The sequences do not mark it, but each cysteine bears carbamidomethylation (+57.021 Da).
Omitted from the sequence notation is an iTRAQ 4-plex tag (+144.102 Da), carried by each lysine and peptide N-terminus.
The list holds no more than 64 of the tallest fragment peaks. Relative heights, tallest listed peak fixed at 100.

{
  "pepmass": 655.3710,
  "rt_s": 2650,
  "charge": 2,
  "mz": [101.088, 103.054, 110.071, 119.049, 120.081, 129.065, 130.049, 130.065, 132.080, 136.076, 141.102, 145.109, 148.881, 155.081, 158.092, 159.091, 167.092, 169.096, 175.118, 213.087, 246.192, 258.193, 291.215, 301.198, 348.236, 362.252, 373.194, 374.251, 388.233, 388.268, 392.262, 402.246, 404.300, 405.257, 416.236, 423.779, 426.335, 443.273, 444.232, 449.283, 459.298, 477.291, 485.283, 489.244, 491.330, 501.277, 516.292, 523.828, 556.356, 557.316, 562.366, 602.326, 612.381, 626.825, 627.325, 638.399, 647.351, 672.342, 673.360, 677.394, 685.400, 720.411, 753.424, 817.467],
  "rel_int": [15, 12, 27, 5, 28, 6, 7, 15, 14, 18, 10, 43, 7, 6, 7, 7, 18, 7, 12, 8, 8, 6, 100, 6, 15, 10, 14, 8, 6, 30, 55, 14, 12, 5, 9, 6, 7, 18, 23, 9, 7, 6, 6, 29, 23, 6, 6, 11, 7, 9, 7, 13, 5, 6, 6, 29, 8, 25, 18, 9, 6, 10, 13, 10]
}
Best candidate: NNALDFVTK (prob. 99%)
Molecular formula: C53[13C]6H96N14[15N]2O17; Calculated monoisotopic mass: 1308.7281 Da; Precursor mass error: -0.5 ppm; Cleavages seen: 7 of 8; Source protein: Apolipoprotein B-100 (APOB, P04114); Organism: Homo sapiens; Neutral mass: 1308.727 Da; Stretches of unproven order: N1-N2
Explained peaks: 291.22 y1, 392.26 y2, 145.11 cleaved tag, 638.40 y4, 120.08 imm(F), 672.34 b5, 444.23 b3, 491.33 y3, 373.19 b2, 753.42 y5, 557.32 b4, 416.24 a3, 374.25 y2-H2O

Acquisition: The biological source of the sample is Homo sapiens. Sample details: material: brain vessel tissue; groups in itraq mix: control and three intracranial aneurysm subgroups (pooled). Proteins were cut into peptides with trypsin. Fragmentation: HCD; instrument: LTQ Orbitrap.